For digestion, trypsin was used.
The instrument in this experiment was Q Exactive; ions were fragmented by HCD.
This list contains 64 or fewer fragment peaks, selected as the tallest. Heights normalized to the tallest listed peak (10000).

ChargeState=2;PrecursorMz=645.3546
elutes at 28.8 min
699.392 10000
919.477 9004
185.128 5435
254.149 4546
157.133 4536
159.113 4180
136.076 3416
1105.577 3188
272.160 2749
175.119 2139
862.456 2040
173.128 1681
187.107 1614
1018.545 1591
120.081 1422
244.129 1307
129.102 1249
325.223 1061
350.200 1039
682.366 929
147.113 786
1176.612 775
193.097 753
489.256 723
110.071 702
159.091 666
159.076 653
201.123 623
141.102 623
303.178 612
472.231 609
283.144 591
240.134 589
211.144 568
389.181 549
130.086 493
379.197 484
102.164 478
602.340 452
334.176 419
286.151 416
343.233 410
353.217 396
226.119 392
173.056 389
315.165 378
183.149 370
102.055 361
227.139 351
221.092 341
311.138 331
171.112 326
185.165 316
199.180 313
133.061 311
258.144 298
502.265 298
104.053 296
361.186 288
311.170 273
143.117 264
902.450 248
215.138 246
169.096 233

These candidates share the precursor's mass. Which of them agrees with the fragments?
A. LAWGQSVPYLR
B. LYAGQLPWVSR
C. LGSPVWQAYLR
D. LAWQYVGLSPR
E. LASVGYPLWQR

E, LASVGYPLWQR. b and y ions that find a matching peak: 4 for A, 2 for B, 4 for C, 5 for D and 13 for E.

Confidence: confident
Interpreted peaks:
y1+ 175.12
y2+ 303.18
y3+ 489.26
y4+ 602.34
y5+ 699.39
y5++ 350.20
y6+ 862.46
y7+ 919.48
y8+ 1018.55
y9+ 1105.58
y10+ 1176.61
b2+ 185.13
b3+ 272.16
y2-NH3+ 286.15
y3-NH3+ 472.23
y5-NH3+ 682.37
y7-NH3+ 902.45
b3-H2O+ 254.15
b4-H2O+ 353.22
a2+ 157.13
int(AS) 159.08
int(SV-CO) 159.11
int(SV-H2O) 169.10
int(PL-CO) 183.15
int(SV) 187.11
int(GY-CO) 193.10
int(PL) 211.14
int(GY) 221.09
int(SVG-H2O) 226.12
int(ASV-H2O) 240.13
int(SVG) 244.13
int(ASV) 258.14
int(ASVG) 315.17
immonium Y 136.08
immonium W 159.09